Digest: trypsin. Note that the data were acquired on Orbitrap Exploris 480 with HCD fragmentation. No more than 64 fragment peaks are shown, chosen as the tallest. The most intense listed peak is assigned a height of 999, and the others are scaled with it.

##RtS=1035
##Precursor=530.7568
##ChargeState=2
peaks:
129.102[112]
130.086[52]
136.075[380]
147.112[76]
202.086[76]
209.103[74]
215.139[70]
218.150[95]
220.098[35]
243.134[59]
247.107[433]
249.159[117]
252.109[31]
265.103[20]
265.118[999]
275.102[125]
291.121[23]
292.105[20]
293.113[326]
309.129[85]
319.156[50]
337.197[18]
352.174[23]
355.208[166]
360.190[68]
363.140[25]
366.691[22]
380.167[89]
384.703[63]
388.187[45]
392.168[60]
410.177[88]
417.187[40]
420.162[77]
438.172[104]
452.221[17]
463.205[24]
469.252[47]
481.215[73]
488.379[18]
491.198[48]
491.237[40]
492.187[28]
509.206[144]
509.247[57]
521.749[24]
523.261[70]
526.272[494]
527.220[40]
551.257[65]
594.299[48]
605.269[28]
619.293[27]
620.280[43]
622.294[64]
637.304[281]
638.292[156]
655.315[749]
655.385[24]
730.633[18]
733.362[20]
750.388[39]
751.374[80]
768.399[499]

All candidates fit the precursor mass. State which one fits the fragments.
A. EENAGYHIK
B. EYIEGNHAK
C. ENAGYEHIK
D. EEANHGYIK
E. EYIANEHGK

Best fit: B
Matched b and y fragment ions: 1 for A, 9 for B, 1 for C, 2 for D and 5 for E.

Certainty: 99%
Marked peaks: y(1) (147.11), y(2) (218.15), y(3) (355.21), y(4) (469.25), y(5) (526.27), y(6) (655.32), y(7) (768.40), y(7)^2 (384.70), b(2) (293.11), y(1)-18 (129.10), y(1)-17 (130.09), y(3)-18 (337.20), y(4)-17 (452.22), y(5)-17 (509.25), y(6)-18 (637.30), y(6)-17 (638.29), y(6)-18^2 (319.16), y(7)-18 (750.39), y(7)-17 (751.37), b(2)-18 (275.10), b(3)-18 (388.19), a(2) (265.12), p-18^2 (521.75), int(HA) (209.10), int(IE-28) (215.14), int(IE) (243.13), int(NH) (252.11), int(GNH) (309.13), int(GNHA) (380.17), int(EGNH) (438.17), imm(Y) (136.08)